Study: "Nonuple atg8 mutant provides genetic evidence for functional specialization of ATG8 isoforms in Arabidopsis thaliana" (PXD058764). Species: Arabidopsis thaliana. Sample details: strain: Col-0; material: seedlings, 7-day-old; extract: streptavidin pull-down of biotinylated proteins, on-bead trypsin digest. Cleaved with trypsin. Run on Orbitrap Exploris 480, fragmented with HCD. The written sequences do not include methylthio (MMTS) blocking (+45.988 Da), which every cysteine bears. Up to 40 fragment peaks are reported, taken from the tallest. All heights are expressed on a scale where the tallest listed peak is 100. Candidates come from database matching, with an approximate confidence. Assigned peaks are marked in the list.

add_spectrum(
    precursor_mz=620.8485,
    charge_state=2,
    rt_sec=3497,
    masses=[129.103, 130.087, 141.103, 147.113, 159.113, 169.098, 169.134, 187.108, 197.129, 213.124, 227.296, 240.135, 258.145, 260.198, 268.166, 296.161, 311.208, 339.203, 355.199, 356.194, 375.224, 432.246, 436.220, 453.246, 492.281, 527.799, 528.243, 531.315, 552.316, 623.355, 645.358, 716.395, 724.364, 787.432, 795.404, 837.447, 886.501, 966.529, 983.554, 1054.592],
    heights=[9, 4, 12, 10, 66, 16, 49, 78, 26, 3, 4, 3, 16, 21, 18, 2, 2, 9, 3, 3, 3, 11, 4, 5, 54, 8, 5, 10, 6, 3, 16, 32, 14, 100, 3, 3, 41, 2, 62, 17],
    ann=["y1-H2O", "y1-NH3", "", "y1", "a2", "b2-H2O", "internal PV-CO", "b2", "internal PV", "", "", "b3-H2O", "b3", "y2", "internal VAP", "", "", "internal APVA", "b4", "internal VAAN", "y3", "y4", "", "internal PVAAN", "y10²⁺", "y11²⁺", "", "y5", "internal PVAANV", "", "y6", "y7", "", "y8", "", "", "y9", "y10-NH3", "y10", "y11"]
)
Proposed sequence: SVAPVAANVGDLK, very high
Formula: C54H93N15O18 | Calculated mass: 1239.6823 Da | Backbone bonds with an ion: 11 of 12 | Precursor neutral mass: 1239.682 Da | Residues whose order the peaks leave open: S1-V2